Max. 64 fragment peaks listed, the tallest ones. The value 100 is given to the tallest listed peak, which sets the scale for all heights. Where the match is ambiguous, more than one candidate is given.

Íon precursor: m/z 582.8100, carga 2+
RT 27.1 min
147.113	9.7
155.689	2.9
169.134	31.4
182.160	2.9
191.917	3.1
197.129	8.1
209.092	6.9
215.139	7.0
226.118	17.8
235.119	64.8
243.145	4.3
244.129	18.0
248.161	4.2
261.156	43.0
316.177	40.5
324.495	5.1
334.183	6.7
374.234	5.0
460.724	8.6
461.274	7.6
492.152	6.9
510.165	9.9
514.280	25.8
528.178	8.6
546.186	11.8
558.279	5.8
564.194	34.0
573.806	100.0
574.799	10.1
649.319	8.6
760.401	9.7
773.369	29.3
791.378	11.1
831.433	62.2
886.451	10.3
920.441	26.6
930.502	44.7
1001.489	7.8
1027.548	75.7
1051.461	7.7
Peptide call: HPVAGNQSINK
Posterior probability: 0.99
Could also be: none
Modified residues: none
Elemental formula: C49H81N17O16
Error: +0.6 ppm
Cleavages seen: 8 of 10
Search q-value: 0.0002
Observed mass: 1163.605 Da
Order taken from the database: G5-Q7
Ions assigned:
| m/z | ion |
|---|---|
| 573.806 | p-H2O++ |
| 1027.548 | y10 |
| 235.119 | b2 |
| 831.433 | y8 |
| 930.502 | y9 |
| 261.156 | y2 |
| 316.177 | b3-H2O |
| 169.134 | int. PV-CO |
| 773.369 | b8-H2O |
| 514.280 | y10++ |
| 244.129 | y2-NH3 |
| 791.378 | b8 |
| 886.451 | b9-H2O |
| 760.401 | y7 |
| 147.113 | y1 |
| 197.129 | int. PV |
| 1001.489 | b10-NH3 |
| 461.274 | y4 |
| 334.183 | b3 |
| 558.279 | b6-H2O |
| 374.234 | y3 |
| 243.145 | y2-H2O |

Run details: The sample was obtained from Arabidopsis thaliana. Enzyme: trypsin.